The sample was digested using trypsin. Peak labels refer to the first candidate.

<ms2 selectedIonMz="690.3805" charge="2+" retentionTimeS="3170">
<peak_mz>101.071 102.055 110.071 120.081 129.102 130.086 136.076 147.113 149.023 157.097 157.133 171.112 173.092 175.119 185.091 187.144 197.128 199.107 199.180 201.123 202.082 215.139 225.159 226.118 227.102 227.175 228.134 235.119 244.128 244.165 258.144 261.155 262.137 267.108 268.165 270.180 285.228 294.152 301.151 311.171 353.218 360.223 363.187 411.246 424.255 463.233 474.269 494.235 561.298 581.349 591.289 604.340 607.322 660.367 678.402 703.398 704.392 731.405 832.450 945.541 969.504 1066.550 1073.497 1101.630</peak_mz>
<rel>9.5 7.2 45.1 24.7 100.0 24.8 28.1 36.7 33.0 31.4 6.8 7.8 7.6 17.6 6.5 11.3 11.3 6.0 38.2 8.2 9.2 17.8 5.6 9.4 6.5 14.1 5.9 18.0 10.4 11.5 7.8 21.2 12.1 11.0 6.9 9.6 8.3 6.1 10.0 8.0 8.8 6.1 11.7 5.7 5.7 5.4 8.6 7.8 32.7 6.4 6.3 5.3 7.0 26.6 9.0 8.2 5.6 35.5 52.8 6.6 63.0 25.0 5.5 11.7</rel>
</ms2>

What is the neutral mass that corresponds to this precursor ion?
1378.746 Da, where the mass equals 2 times (m/z − 1.00728).

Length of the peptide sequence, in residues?
A total of 12 residues.

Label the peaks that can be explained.
147.113 [y1+] | 262.137 [y2+] | 363.187 [y3+] | 703.398 [y6+] | 832.450 [y7+] | 969.504 [y8+] | 1066.550 [y9+] | 227.175 [b2+] | 129.102 [y1-H2O+] | 130.086 [y1-NH3+] | 244.128 [y2-H2O+] | 199.180 [a2+] | 463.233 [int PHEV] | 494.235 [int HEVQ] | 591.289 [int PHEVQ] | 101.071 [Q immonium] | 102.055 [E immonium] | 110.071 [H immonium]

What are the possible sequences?
- LISPHEVQITDK: high

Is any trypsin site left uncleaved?
Zero missed sites.

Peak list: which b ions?
b2.

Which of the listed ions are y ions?
y1, y2, y3, y6, y7, y8 and y9.

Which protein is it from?
thioredoxin-disulfide reductase (NADPH) (A0A3Q0KFL1), residues 264 to 275; number of other genes with the same peptide: 3.